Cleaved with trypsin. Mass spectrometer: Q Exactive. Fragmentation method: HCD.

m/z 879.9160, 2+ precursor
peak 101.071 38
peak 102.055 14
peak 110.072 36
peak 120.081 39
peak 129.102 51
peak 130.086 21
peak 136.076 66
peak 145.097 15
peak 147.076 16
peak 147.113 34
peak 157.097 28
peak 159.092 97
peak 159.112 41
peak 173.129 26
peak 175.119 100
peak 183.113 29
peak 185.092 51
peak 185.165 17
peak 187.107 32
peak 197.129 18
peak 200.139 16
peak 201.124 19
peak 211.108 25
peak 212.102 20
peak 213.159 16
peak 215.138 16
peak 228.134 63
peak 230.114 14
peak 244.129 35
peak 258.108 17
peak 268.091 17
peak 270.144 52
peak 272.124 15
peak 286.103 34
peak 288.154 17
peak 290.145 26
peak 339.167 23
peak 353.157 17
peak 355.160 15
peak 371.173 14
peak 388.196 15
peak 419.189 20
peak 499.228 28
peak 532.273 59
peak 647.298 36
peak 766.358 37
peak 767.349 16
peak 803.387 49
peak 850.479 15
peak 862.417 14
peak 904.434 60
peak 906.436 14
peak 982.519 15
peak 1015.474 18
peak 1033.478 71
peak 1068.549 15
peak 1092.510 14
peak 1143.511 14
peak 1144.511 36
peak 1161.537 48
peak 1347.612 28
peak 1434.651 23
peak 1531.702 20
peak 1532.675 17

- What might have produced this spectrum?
  LNPSWQETGVDIEDR
Assignment confidence: almost certain

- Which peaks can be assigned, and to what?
  101.071 Q immonium, 102.055 E immonium, 129.102 GV-CO internal, 157.097 GV internal, 159.092 W immonium, 175.119 y1, 185.092 PS internal, 200.139 a2, 211.108 b2-NH3, 212.102 NP internal, 228.134 b2, 230.114 QE-CO internal, 258.108 QE internal, 272.124 GVD internal, 290.145 y2, 371.173 PSW internal, 419.189 y3, 499.228 PSWQ internal, 532.273 y4, 647.298 y5, 766.358 y13++, 803.387 y7, 904.434 y8, 1015.474 y9-H2O, 1033.478 y9, 1144.511 y10-NH3, 1161.537 y10, 1347.612 y11, 1434.651 y12, 1531.702 y13

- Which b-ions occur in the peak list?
  b2.

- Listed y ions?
  y1, y2, y3, y4, y5, y7, y8, y9, y10, y11, y12 and y13.

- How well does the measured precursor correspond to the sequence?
  The expected m/z is 879.9183, making the error -2.6 ppm.

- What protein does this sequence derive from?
  LD44814p (CG11980, Q8MQQ5), residues 192 to 206; the same sequence is also encoded elsewhere (other genes: 2).